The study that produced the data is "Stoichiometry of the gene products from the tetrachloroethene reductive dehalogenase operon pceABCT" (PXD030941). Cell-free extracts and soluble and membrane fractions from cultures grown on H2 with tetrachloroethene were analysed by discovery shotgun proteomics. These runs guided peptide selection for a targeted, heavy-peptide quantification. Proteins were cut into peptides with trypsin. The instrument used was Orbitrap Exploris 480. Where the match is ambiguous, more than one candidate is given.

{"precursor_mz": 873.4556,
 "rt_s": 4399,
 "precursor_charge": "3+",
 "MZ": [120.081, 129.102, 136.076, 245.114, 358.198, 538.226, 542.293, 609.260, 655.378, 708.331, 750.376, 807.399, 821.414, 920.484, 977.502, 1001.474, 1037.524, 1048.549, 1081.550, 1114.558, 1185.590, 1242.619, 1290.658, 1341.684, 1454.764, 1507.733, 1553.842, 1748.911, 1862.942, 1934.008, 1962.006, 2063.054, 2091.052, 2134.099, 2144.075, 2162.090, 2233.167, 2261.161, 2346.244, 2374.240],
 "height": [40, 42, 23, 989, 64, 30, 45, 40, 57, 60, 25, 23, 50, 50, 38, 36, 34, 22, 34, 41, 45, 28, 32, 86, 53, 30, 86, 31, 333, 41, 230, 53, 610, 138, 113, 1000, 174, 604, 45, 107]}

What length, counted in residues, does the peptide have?
It contains 25 residues.

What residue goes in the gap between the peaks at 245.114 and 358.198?
For a gap of 113.084, the match is leucine or isoleucine (L/I), with residue mass 113.084.

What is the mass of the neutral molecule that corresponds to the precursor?
2617.345 Da, the result of (m/z minus 1.00728) times 3.

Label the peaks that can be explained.
y2+ +PE = 245.114 | y3+ +I = 358.198 | b5+ = 542.293 | b6+ +I = 655.378 | b9+ +GC(cam)E = 1001.474 | b10+ +L = 1114.558 | b11+ +A = 1185.590 | b12+ +G = 1242.619 | b13+ +V = 1341.684 | b14+ +L = 1454.764 | b15+ +V = 1553.842 | b18+ +GHD = 1862.942 | b19+ +V = 1962.006 | b20+ +E = 2091.052 | b21+ +A = 2162.090 | b21++ = 1081.550 | b22+ +V = 2261.161 | b23+ +I = 2374.240 | b20-NH3++ = 1037.524 | b21-H2O+ = 2144.075 | a19+ = 1934.008 | a20+ = 2063.054 | a21+ = 2134.099 | a22+ = 2233.167 | a23+ = 2346.244

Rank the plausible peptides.
KLANDIGC(cam)ELAGVLVGHDVEAVIPE (secure)

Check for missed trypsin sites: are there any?
1, C-terminal to K1.

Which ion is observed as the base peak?
The annotation at m/z 2162.090 is b21+, which stands for the first 21 residues (KLANDIGCELAGVLVGHDVEA), charge 1+.

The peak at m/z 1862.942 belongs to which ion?
m/z 1862.942 = b18+; the first 18 residues (KLANDIGCELAGVLVGHD), charge 1+.

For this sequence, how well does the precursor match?
The theoretical value, m/z 873.4547, yields a relative error of +1.1 ppm.